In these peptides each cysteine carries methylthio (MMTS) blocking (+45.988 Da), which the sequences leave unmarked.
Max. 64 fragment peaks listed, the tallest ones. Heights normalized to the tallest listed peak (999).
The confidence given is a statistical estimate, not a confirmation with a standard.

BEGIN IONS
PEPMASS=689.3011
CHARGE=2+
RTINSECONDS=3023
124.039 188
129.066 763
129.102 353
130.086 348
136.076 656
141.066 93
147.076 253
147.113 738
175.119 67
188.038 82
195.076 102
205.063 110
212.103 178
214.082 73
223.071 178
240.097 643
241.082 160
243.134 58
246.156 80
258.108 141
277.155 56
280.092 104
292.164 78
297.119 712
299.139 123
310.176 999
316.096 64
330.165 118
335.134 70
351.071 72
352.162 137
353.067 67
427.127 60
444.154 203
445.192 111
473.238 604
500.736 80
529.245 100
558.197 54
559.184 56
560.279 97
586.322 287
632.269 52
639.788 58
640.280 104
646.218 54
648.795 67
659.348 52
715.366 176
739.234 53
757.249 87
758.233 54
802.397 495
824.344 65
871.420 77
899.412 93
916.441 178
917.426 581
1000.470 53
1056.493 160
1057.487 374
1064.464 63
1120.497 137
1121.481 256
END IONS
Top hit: EQGM(+15.99)NSELYYK
Probability correct: 0.99
Not ruled out: none in contention
Explained intensity: 60%
Cleavages seen: 8 of 10
Order taken from the database: E1-Q2, G3-M4
Assignments: 129.102 y1-18 | 130.086 y1-17 | 136.076 imm. Y | 147.113 y1 | 205.063 internal-GM(+15.99) | 240.097 b2-18 | 241.082 b2-17 | 243.134 internal-EL | 258.108 b2 | 277.155 internal-LY | 292.164 y2-18 | 297.119 b3-18 | 310.176 y2 | 330.165 internal-SEL | 444.154 b4-18 | 473.238 y3 | 558.197 b5-18 | 559.184 b5-17 | 586.322 y4 | 646.218 b6-17 | 715.366 y5 | 802.397 y6 | 899.412 y7-17 | 916.441 y7 | 1056.493 y9-64 | 1120.497 y9

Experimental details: organism=Marchantia polymorpha. The proteins were cleaved with trypsin. Fragment spectra were generated by HCD and measured on Orbitrap Exploris 480.